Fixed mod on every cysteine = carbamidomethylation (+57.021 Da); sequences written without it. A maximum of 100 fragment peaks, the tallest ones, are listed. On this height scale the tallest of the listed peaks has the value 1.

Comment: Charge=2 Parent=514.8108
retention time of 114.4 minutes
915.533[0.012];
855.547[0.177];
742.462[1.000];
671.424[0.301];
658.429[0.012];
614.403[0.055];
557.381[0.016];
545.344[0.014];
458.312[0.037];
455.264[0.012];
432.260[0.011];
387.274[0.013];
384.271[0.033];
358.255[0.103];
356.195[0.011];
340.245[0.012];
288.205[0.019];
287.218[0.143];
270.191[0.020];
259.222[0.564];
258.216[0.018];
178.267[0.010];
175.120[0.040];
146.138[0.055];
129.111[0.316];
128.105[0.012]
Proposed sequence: LGAELLLSGR
Confidence in the match: fairly high, 90%
Calculated mass: 1027.6026 Da
Matched intensity: 3%
Backbone bonds with an ion: 5 of 9
Organism: Rhizobium etli
Interpreted peaks:
ion	m/z
y1	175.120
y4	432.260
y5	545.344
y6	658.429
y9	915.533

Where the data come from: Sample: Rhizobium etli CFN 42. The sample: strain: CFN42; material: bacteroids from root nodules; setting: symbiosis with Phaseolus vulgaris; time: 18 days post-inoculation. Cleaved with trypsin. Precursors were fragmented using HCD; instrument: LTQ.